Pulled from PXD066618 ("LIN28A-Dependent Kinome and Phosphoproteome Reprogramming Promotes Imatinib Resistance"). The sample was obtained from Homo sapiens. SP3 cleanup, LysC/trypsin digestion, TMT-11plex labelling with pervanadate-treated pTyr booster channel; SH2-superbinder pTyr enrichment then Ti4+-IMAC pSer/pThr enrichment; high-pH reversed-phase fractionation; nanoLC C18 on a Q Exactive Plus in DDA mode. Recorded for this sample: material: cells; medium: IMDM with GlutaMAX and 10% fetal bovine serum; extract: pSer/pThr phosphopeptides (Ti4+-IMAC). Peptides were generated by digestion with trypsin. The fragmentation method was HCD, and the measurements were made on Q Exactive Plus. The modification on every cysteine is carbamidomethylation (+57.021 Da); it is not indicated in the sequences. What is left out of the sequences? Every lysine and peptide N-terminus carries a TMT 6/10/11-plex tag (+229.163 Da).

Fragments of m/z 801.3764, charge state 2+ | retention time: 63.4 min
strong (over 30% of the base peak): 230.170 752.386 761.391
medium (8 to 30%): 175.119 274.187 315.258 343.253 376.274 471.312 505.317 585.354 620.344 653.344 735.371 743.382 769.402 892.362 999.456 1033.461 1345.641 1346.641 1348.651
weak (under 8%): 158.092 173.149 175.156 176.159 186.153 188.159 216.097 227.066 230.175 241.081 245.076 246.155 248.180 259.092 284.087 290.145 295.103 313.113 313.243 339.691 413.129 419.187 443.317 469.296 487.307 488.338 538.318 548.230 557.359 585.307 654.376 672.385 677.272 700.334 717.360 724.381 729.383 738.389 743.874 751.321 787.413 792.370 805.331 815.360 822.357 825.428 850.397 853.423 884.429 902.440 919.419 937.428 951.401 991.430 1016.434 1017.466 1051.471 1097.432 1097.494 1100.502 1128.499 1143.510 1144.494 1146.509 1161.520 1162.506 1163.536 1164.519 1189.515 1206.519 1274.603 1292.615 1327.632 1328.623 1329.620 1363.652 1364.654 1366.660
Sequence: LQNS(+79.97)DDDEK
Match probability: 0.99
PTMs: phosphorylation on S4; Chemical formula: C57[13C]8H107N14[15N]2O28P; Calculated monoisotopic mass: 1600.7387 Da; Precursor error: -0.3 ppm; Intensity explained: 53%; Backbone bonds with an ion: 8 of 8; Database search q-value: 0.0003
Fragment ions:
internal DE-H2O: 227.07
whole tag: 230.17
internal DE: 245.08
a1: 315.26
b1: 343.25
y1: 376.27
a2: 443.32
b2: 471.31
y2-H2O: 487.31
y2: 505.32
a3: 557.36
b3: 585.35
y3: 620.34
b4-H3PO4: 654.38
y4-H2O: 717.36
y4: 735.37
prec-H3PO4++: 752.39
b5-H3PO4: 769.40
prec-H2O++: 792.37
y5: 850.40
b6-H3PO4: 884.43
y6-H3PO4: 919.42
b7-H3PO4: 999.46
y7-H3PO4: 1033.46
b7: 1097.43
b8-H3PO4: 1128.50
y8-H3PO4: 1161.52